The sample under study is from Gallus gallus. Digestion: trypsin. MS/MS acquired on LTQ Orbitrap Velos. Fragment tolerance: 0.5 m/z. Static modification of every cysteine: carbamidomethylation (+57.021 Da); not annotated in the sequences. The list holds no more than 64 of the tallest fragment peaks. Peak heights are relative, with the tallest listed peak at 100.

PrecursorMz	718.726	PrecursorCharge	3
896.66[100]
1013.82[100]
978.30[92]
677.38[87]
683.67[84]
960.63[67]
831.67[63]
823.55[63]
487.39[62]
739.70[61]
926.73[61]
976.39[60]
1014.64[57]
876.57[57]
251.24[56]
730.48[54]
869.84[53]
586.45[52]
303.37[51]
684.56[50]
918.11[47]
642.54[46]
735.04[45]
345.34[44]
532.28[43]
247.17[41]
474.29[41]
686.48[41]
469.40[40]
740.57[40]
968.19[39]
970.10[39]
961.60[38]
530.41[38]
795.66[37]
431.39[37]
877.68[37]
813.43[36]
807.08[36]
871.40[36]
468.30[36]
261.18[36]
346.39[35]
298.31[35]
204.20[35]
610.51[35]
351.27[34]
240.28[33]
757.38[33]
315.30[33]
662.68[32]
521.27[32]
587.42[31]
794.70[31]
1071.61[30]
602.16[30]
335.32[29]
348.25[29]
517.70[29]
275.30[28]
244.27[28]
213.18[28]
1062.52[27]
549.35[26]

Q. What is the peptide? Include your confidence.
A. {"KAYWQPTSCRPHLLLVGK": "99%"}

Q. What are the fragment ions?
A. 204.20: y2, 303.37: y3, 642.54: y6, 876.57: y8, 739.70: y13(2+), 896.66: y15(2+), 978.30: y16(2+), 1013.82: y17(2+), 549.35: b4, 275.30: b4(2+), 677.38: b5, 813.43: b13(2+), 926.73: b15(2+), 976.39: b16(2+), 335.32: a3, 877.68: y8 isotope

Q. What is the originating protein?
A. ATPase family AAA domain-containing protein 2 (ATAD2, A0A8V0XR41), residues 757 to 774.

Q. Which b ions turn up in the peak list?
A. b4, b5, b13, b15 and b16.

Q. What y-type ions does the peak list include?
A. y2, y3, y6, y8, y13, y15, y16 and y17.